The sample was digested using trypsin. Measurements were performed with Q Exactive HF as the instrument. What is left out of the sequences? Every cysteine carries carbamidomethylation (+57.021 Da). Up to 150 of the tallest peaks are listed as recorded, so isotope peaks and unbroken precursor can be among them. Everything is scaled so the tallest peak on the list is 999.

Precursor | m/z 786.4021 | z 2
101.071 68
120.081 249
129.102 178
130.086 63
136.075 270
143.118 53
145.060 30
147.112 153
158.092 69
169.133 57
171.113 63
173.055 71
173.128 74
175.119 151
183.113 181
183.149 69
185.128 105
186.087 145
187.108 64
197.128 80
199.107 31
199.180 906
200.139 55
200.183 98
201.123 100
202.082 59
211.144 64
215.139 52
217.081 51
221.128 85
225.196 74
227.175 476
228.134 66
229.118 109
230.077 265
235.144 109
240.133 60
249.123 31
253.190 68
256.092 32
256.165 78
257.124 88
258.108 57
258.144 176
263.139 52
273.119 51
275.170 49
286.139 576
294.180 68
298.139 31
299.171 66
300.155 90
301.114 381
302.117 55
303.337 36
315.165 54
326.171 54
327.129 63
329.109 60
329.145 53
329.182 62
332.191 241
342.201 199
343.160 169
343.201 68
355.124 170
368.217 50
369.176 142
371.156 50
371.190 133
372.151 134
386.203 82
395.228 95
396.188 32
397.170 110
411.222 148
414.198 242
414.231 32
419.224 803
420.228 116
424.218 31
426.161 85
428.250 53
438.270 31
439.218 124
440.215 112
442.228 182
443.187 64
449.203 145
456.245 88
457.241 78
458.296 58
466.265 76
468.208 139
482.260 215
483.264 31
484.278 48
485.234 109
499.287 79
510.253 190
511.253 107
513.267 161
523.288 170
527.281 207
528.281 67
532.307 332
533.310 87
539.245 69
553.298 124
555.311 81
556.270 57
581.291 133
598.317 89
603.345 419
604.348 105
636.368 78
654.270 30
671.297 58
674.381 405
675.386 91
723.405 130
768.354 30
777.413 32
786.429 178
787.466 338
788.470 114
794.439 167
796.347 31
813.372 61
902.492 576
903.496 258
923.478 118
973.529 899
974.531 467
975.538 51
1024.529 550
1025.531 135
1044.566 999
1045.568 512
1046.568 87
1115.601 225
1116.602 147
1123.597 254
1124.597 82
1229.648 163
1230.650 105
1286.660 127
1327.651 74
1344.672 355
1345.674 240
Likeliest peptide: DGLYVTEASIGATFK
How sure: 0.99
PTMs: none | Mass error: +1.1 ppm | Matched intensity: 19% | Cleavages seen: 13 of 14 | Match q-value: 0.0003 | Neutral mass: 1570.790 Da | Stretches of unproven order: D1-G2
Assignments: immonium F at 120.081 | y1-H2O at 129.102 | y1-NH3 at 130.086 | immonium Y at 136.075 | a2 at 145.060 | y1 at 147.112 | b2 at 173.055 | a3 at 258.144 | b3 at 286.139 | y2 at 294.180 | ASIG internal at 329.182 | y3 at 395.228 | b4 at 449.203 | y4 at 466.265 | y5 at 523.288 | y11-H2O++ at 553.298 | y6 at 636.368 | y7 at 723.405 | y8-NH3 at 777.413 | y8 at 794.439 | y9 at 923.478 | y10 at 1024.529 | y10 isotope at 1025.531 | y11 at 1123.597 | y11 isotope at 1124.597 | y12 at 1286.660